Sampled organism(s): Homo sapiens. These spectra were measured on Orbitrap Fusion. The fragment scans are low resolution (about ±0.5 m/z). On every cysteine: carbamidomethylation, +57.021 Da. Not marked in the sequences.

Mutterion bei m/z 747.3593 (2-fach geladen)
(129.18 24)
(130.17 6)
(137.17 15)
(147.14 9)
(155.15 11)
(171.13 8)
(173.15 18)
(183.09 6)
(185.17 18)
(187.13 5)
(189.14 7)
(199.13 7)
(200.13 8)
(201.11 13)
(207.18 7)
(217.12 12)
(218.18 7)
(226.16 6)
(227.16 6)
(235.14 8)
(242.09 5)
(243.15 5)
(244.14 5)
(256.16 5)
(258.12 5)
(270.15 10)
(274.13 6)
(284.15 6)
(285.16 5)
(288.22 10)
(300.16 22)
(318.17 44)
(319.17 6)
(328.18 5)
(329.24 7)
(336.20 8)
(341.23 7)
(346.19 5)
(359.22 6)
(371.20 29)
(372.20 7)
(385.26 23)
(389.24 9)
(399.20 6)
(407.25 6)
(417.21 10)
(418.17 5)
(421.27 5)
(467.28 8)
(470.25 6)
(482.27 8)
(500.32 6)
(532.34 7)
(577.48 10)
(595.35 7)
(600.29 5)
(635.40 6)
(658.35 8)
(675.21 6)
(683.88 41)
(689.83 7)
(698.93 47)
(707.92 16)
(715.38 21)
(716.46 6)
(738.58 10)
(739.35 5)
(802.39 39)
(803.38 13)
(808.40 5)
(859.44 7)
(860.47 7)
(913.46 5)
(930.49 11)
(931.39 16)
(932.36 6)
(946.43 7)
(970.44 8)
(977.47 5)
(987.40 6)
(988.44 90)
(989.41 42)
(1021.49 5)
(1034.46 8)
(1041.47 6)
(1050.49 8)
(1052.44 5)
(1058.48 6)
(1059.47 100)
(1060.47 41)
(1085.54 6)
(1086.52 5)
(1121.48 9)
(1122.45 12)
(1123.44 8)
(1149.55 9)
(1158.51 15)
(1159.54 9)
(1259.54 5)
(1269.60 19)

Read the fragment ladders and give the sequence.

Taking the precursor at m/z 747.3593 with its charge of 2+, we get a neutral mass of 1492.704 Da.

With water plus a proton (19.018) as the starting point, the y ladder from the C-terminus reads:
y(n) 185.17: +166.15 = a gap, left open
y(n) 284.15: +98.98 = V
y(n) 385.26: +101.11 = T
y(n) 500.32: +115.06 = D
y(n) 658.35: +158.03 = a mass that would fit A + S, or G + T
y(n) 715.38: +57.03 = G
y(n) 802.39: +87.01 = S
y(n) 931.39: +129.00 = E
y(n) 988.44: +57.05 = G
y(n) 1059.47: +71.03 = A
y(n) 1158.51: +99.04 = V
y(n) 1259.54: +101.03 = T
Mass difference, last y ion to MH+: 234.17 = a mass that would fit A + Y, or F + S, or H + P, or M(+15.99) + S

b series from the N-terminal end, starting value H+ (1.007):
b2 235.14: +234.13 = a mass that would fit A + Y, or F + S, or H + P, or M(+15.99) + S
b3 336.20: +101.06 = T

What the steps support is <234.13>TVAGESG<158.03>DTV<166.15>; they leave the rest open.

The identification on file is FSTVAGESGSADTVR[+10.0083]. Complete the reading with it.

The gap of 234.13 is FS, calculated 234.100.
The gap of 158.03 is SA, calculated 158.069.
The gap of 166.15 is R[+10.0083], calculated 166.109.
Whole peptide: calculated 1492.703 Da, measured 1492.704.

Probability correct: 0.99
Peak assignments:
185.17 → y1
284.15 → y2
385.26 → y3
500.32 → y4
658.35 → y6
715.38 → y7
802.39 → y8
931.39 → y9
988.44 → y10
1059.47 → y11
1158.51 → y12
1259.54 → y13
235.14 → b2
336.20 → b3
482.27 → y4-H2O
913.46 → y9-H2O
970.44 → y10-H2O
1041.47 → y11-H2O
217.12 → b2-H2O
318.17 → b3-H2O
417.21 → b4-H2O
207.18 → a2
407.25 → a4
808.40 → a9
738.58 → prec-H2O++
716.46 → y7 M+1
803.38 → y8 M+1
932.36 → y9 M+1
989.41 → y10 M+1
1060.47 → y11 M+1
1159.54 → y12 M+1